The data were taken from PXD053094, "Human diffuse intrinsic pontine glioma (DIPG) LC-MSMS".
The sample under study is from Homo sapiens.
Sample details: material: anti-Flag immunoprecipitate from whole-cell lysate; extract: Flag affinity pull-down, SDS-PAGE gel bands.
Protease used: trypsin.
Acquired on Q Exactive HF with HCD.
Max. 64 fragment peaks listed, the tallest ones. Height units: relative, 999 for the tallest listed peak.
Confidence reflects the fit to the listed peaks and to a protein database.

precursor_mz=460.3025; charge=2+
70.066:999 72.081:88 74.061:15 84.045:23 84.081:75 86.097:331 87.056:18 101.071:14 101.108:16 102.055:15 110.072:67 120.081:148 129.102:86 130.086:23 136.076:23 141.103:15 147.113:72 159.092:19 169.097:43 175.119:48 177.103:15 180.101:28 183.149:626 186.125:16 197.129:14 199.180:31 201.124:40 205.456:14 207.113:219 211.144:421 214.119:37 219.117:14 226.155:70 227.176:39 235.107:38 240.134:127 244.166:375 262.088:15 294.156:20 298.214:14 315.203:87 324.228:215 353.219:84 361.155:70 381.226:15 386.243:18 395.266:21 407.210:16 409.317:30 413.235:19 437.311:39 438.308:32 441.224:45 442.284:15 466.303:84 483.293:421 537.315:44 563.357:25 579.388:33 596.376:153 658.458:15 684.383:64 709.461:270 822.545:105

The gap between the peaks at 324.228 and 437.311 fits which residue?
The difference is 113.083, which corresponds to leucine or isoleucine (L/I), residue mass 113.084.

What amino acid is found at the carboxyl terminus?
K, lysine.

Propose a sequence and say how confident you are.
PLLLPAAPK
Match probability: 99%
Alternative assignments: none

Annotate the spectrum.
70.07 [Imm-P], 183.15 [a2], 211.14 [b2], 483.29 [y5], 244.17 [y2], 86.10 [Imm-L/I], 709.46 [y7], 324.23 [b3], 596.38 [y6], 240.13 [int. PAA], 822.55 [y8], 315.20 [y3], 129.10 [y1-H2O], 353.22 [int. LPAA], 84.08 [Imm-K-NH3], 147.11 [y1], 226.16 [y2-H2O], 169.10 [int. PA], 227.18 [int. LL], 437.31 [b4], 199.18 [int. LL-CO], 409.32 [a4], 130.09 [y1-NH3], 395.27 [int. LLPA], 386.24 [y4], 101.11 [Imm-K], 141.10 [int. PA-CO]